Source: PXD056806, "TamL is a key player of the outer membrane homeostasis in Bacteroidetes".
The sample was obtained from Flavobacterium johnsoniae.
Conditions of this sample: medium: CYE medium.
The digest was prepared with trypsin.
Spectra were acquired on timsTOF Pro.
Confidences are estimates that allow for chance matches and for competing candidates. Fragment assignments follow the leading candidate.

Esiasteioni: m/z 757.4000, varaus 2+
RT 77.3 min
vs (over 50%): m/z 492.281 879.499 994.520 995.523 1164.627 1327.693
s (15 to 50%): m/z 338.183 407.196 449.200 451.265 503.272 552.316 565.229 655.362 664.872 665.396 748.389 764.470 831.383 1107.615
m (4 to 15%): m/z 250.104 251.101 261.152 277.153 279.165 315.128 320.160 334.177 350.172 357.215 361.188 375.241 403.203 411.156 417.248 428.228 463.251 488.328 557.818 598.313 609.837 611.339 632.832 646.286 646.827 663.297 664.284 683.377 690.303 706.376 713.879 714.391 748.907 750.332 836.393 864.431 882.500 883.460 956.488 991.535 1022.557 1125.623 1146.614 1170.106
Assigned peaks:
m/z 338.183: y2 +YR
m/z 451.265: y3 +L
m/z 552.316: y4 +T
m/z 665.396: y5 +L
m/z 764.470: y6 +V
m/z 879.499: y7 +D
m/z 994.520: y8 +D
m/z 1107.615: y9 +L
m/z 1164.627: y10 +G
m/z 1327.693: y11 +Y
m/z 713.879: y12 2+ +V
m/z 350.172: b3 +SVY
m/z 407.196: b4 +G
m/z 750.332: b7 +LDD
m/z 1146.614: y10-H2O
m/z 831.383: b8-H2O
m/z 748.389: parent-H2O 2+
m/z 277.153: internal-LY
m/z 320.160: internal-VYG
m/z 334.177: internal-YGL
Ranking:
- SVYGLDDVLTLYR (prob. 99%)
Elemental formula: C69H108N16O22
Error: +2.0 ppm
Share of listed intensity explained: 51%
Protein match: Saccharopine dehydrogenase, NADP-dependent (SAMN05444388_101580, A0A1M5GVA2)
Position in protein: 234-246
Protein's organism: Flavobacterium johnsoniae
Order not shown by the fragments: Y12-R13